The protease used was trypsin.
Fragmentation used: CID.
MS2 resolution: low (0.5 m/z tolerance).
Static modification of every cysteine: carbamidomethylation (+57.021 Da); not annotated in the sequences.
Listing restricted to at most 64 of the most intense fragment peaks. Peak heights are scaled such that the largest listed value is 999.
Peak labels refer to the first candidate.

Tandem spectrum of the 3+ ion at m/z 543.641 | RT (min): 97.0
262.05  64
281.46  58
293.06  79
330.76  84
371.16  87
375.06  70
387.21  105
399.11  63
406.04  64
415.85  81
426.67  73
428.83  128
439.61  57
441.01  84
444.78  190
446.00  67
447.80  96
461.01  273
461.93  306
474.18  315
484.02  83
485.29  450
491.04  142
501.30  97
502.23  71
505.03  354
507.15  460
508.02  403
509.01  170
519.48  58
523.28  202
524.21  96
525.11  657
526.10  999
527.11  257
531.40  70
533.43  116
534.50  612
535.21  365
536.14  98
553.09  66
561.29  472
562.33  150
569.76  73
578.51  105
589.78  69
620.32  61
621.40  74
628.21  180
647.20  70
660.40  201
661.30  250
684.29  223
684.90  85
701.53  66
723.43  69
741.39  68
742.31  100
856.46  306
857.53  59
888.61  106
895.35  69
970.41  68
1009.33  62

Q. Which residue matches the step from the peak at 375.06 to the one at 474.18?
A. Delta = 99.12; match: valine (V) (residue mass 99.07).

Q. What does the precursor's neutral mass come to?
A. 1627.901 Da. Working: subtract the proton mass 1.00728 from the m/z, then multiply by 3.

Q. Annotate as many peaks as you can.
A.
  262.05 y2
  330.76 y6++
  371.16 b7++
  375.06 y3
  387.21 y7++
  428.83 b8++
  444.78 y8++
  474.18 y4
  485.29 b9++
  501.30 y9++
  534.50 b10++
  561.29 y5
  562.33 y5 isotope
  578.51 b11++
  628.21 b6
  660.40 y6
  684.29 b13++
  723.43 b7-H2O
  741.39 b7
  742.31 b14++
  856.46 b8
  857.53 b8 isotope
  888.61 y8

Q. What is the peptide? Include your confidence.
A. {"SEGQLLLDLVSVLDK": "99%"}

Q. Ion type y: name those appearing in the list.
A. y2, y3, y4, y5, y6, y7, y8 and y9.

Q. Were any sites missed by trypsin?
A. The peptide contains none.

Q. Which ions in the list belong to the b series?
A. b6, b7, b8, b9, b10, b11, b13 and b14.

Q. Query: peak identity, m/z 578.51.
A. The identity of the m/z 578.51 peak is b11++: the first 11 residues (SEGQLLLDLVS), charge 2+.